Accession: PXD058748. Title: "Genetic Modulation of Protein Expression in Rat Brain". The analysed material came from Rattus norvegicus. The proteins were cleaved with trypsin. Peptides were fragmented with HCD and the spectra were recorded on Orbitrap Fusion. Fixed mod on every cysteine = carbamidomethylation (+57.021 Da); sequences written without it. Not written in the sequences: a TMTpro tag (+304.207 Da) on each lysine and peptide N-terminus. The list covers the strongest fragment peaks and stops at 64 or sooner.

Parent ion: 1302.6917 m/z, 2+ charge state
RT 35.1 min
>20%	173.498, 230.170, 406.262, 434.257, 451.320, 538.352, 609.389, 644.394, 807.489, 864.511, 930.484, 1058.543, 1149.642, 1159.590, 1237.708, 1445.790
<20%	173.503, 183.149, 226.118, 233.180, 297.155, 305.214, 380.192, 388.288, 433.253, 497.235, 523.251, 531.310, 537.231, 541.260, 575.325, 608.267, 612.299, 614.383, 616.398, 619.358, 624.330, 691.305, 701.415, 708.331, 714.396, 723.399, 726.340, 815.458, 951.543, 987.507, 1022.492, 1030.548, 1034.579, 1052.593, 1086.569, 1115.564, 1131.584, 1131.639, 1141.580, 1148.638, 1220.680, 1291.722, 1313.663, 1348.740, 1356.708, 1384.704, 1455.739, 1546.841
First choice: EPLGNDGATPGAAPTSGPTASK
Match probability: 99%
Other contenders: -
Explained intensity: 80%; Neutral mass: 2603.369 Da
Identified fragments:
| m/z | ion |
|---|---|
| 434.257 | b1 |
| 1149.642 | y9 |
| 864.511 | y6 |
| 1445.790 | y13 |
| 538.352 | y2 |
| 451.320 | y1 |
| 1159.590 | b9 |
| 930.484 | b6 |
| 807.489 | y5 |
| 406.262 | a1 |
| 644.394 | b3 |
| 1058.543 | b8 |
| 609.389 | y3 |
| 1220.680 | y10 |
| 951.543 | y7 |
| 305.214 | intact tag |
| 1141.580 | b9-H2O |
| 815.458 | b5 |
| 497.235 | int. PLGND |
| 987.507 | b7 |
| 1455.739 | b13 |
| 616.398 | a3 |
| 531.310 | b2 |
| 1030.548 | a8 |
| 1384.704 | b12 |
| 723.399 | y13^2 |
| 297.155 | int. PGAA |
| 1052.593 | y8 |
| 701.415 | b4 |
| 1291.722 | y11 |
| 1313.663 | b11 |
| 1546.841 | y14 |
| 226.118 | int. PGA |
| 1356.708 | a12 |
| 714.396 | y13-H2O^2 |
| 1348.740 | y12 |
| 1131.639 | y9-H2O |
| 541.260 | int. PTSGPT |
| 1034.579 | y8-H2O |